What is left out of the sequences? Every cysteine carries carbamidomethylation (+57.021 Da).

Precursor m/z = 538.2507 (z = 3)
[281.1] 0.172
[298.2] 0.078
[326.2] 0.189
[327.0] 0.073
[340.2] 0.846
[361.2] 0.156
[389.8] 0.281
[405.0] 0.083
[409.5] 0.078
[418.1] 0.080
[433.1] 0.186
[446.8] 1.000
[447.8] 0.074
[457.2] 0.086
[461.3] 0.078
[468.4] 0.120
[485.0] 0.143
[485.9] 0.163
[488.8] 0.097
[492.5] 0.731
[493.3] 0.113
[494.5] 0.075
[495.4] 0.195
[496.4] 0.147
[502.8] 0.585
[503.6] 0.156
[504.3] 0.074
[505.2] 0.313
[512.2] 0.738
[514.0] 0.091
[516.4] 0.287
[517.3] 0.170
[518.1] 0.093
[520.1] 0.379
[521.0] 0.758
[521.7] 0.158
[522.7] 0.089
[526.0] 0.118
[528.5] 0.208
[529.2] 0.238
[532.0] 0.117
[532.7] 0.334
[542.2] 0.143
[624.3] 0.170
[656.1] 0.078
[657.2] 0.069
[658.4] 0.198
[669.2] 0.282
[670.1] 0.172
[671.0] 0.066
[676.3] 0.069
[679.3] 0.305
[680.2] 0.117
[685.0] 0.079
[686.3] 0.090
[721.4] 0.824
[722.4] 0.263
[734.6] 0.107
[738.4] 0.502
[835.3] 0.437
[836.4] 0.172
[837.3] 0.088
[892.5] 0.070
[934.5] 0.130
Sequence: HCMIHVNPYGQEK - 0.99
Modifications: only the fixed ones
Molecular formula: C69H105N21O20S2
Theoretical neutral mass: 1611.7286 Da
Bond coverage: 9 of 12
Species: Eubacterium limosum
Order not fixed by the main ion series: M3-I4, G10-Q11, E12-K13
Marked peaks: 461.3 (y4) | 624.3 (y5) | 721.4 (y6) | 361.2 (y6++) | 835.3 (y7) | 418.1 (y7++) | 934.5 (y8) | 658.4 (y11++) | 738.4 (y12++) | 298.2 (b2) | 542.2 (b4) | 679.3 (b5) | 340.2 (b5++) | 389.8 (b6++) | 892.5 (b7) | 495.4 (b8++) | 669.2 (b11++) | 446.8 (b7++ or b11+++) | 680.2 (b5 isotope) | 722.4 (y6 isotope) | 836.4 (y7 isotope)

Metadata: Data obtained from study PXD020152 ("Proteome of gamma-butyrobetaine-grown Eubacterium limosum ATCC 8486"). The sample derives from Eubacterium limosum. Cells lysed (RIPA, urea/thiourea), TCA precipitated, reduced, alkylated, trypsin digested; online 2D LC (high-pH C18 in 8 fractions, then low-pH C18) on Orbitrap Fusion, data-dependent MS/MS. Sample details: strain: ATCC 8486; genome: CP019962.1; material: cells; treatment: gamma-butyrobetaine as growth substrate; dose: 50 mM; medium: defined anaerobic low salt medium. Digestion protease: trypsin. Analysis was carried out on Orbitrap Fusion. MS2 resolution: low (0.5 m/z tolerance).